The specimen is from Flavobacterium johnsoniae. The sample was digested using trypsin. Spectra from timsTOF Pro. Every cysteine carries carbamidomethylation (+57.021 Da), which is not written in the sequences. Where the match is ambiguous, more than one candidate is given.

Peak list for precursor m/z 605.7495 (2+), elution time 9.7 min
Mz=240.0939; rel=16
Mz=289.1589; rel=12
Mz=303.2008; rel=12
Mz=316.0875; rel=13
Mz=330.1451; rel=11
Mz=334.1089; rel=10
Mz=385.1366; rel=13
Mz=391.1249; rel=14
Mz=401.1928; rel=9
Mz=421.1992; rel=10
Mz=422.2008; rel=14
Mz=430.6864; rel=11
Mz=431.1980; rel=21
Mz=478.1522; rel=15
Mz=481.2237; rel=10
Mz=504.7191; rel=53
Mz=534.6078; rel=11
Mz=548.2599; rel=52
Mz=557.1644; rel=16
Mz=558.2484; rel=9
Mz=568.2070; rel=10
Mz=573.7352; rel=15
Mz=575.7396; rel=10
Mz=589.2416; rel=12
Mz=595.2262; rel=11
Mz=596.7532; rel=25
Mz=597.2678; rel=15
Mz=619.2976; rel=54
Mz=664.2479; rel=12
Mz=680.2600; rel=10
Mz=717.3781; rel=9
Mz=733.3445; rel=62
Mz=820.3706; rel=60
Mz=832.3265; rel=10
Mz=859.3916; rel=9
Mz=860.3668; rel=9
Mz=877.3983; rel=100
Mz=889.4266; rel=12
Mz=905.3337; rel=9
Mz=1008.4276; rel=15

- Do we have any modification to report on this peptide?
  No modifications to list.

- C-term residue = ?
  R (arginine).

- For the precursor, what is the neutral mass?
  1209.484 Da, the result of (m/z minus 1.00728) times 2.

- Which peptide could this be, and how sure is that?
  SDMGSNAQMNR - 99%

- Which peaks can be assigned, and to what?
  289.1589 = y2; 548.2599 = y4; 619.2976 = y5; 733.3445 = y6; 820.3706 = y7; 877.3983 = y8; 1008.4276 = y9; 504.7191 = y9^2; 334.1089 = b3; 391.1249 = b4; 478.1522 = b5; 859.3916 = y8-H2O; 860.3668 = y8-NH3; 430.6864 = y8-NH3^2; 596.7532 = prec-H2O^2

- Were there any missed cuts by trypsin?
  There are none.

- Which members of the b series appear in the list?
  b3, b4 and b5.

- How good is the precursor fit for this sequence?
  Error -1.8 ppm vs. calculated m/z 605.7506.